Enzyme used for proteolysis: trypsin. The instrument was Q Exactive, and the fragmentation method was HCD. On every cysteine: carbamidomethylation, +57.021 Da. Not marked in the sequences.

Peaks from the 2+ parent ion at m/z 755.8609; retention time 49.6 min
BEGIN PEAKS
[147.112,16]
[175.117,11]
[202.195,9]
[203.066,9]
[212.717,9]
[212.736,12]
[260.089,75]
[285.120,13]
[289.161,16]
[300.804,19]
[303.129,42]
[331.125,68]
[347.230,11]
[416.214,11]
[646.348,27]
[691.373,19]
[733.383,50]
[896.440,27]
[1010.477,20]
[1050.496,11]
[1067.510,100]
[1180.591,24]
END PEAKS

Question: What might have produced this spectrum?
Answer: SDGAIGNYSGGGQTVK
Probability correct: 0.99

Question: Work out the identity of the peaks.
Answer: 147.112 [y1] | 347.230 [y3] | 646.348 [y7] | 733.383 [y8] | 896.440 [y9] | 1010.477 [y10] | 1067.510 [y11] | 1180.591 [y12] | 203.066 [b2] | 260.089 [b3] | 331.125 [b4] | 1050.496 [y11-NH3] | 303.129 [a4]

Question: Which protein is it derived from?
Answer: Methylated-DNA--protein-cysteine methyltransferase (Mgmt, P24528), residues 155 to 170.